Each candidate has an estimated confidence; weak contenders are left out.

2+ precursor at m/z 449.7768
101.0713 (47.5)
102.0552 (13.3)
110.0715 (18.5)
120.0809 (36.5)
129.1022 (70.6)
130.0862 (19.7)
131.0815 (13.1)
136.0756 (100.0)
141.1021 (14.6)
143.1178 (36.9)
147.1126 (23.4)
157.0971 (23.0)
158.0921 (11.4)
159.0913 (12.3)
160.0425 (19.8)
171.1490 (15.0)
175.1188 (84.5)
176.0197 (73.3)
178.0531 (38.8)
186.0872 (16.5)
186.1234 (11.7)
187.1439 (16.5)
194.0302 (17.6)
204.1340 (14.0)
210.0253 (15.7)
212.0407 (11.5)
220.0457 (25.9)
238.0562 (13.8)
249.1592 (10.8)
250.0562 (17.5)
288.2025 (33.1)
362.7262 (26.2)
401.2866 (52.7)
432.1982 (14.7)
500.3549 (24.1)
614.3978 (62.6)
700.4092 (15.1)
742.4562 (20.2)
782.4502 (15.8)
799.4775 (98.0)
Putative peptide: VGQNVIIR
Certainty: 99%
Molecular formula: C39H71N13O11 | Explained intensity: 46% | Backbone bonds with an ion: 7 of 7 | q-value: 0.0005 | Measured neutral mass: 897.539 Da | Residues the ladder does not order: none
Explained peaks: y1 175.1188; y2 288.2025; y3 401.2866; y4 500.3549; y5 614.3978; y6 742.4562; y7 799.4775; b2 157.0971; y1-NH3 158.0921; y7-NH3 782.4502; a2 129.1022; int GQ 186.0872; imm. Q 101.0713

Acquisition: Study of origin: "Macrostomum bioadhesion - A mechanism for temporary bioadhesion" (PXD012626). Species: Macrostomum lignano. The sample: strain: DV1; material: adhesive footprints. Protease used: trypsin. Acquisition: HCD on Q Exactive.